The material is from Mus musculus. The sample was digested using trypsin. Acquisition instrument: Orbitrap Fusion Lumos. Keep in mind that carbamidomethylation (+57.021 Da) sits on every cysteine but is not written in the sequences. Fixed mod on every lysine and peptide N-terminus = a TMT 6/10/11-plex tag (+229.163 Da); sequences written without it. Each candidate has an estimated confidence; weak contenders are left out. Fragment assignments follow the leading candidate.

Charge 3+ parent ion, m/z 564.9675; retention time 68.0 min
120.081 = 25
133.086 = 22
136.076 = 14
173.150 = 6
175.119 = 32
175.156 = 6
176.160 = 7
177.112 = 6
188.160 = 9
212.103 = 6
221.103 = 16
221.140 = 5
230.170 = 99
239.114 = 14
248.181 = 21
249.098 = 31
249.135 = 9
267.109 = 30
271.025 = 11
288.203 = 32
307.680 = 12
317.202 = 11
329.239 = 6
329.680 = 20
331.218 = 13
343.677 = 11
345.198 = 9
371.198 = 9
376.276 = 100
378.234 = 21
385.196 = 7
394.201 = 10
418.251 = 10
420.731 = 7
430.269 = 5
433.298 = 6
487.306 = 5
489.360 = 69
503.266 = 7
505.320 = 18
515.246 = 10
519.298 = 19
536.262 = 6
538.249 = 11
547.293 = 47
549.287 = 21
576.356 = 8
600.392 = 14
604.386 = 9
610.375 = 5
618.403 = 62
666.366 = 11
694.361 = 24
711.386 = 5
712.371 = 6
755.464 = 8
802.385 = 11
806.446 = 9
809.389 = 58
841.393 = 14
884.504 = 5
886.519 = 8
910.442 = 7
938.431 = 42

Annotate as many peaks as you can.
376.276 (y1); 230.170 (whole tag); 489.360 (y2); 618.403 (y3); 809.389 (b5); 547.293 (b3); 938.431 (b6); 249.098 (EH-H2O internal); 267.109 (EH internal); 120.081 (Imm-F); 694.361 (b4); 378.234 (y4++); 519.298 (a3); 239.114 (EH-CO internal); 600.392 (y3-H2O); 538.249 (b7++); 317.202 (b1); 666.366 (a4); 418.251 (b2); 755.464 (y4); 910.442 (a6); 884.504 (y5)

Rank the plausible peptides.
STEFN[Deamidated]EHELK
Est. probability: 0.99

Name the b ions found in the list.
b1, b2, b3, b4, b5, b6 and b7.

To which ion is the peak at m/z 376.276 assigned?
Peak at m/z 376.276, assigned y1: the last residue (K), charge 1+.

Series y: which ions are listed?
y1, y2, y3, y4 and y5.

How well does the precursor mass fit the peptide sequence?
Calculation gives m/z 564.9663, hence an error of +2.0 ppm.